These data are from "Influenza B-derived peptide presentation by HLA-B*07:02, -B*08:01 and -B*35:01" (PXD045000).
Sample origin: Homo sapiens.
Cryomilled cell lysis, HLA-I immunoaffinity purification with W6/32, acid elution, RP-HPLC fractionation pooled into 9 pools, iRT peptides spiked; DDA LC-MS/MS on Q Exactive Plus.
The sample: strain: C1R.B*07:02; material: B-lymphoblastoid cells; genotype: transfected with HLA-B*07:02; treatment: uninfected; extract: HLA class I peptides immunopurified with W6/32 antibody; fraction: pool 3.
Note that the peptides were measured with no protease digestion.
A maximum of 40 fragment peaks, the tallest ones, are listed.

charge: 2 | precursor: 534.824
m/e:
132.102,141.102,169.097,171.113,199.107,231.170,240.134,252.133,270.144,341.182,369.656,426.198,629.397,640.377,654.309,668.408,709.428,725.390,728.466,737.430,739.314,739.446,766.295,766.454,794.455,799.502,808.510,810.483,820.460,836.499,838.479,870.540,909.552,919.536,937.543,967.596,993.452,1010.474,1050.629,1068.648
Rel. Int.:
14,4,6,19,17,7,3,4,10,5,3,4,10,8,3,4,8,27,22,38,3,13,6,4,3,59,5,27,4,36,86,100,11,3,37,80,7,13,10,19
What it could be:
* TPAAVRELVL - 99%
Molecular formula: C48H85N13O14
Matched intensity: 75%
Protein: Acidic leucine-rich nuclear phosphoprotein 32 family member B (ANP32B, Q92688)
Organism: Homo sapiens
Residues the ladder does not order: R6-E7
Peak identities: 132.102 -> y1, 141.102 -> int(PA-CO), 169.097 -> int(PA), 171.113 -> a2, 199.107 -> b2, 231.170 -> y2, 240.134 -> int(PAA), 252.133 -> b3-H2O, 270.144 -> b3, 341.182 -> b4, 629.397 -> y5, 725.390 -> b7, 728.466 -> y6, 799.502 -> y7, 810.483 -> a8, 820.460 -> b8-H2O, 838.479 -> b8, 870.540 -> y8, 909.552 -> a9, 919.536 -> b9-H2O, 937.543 -> b9, 967.596 -> y9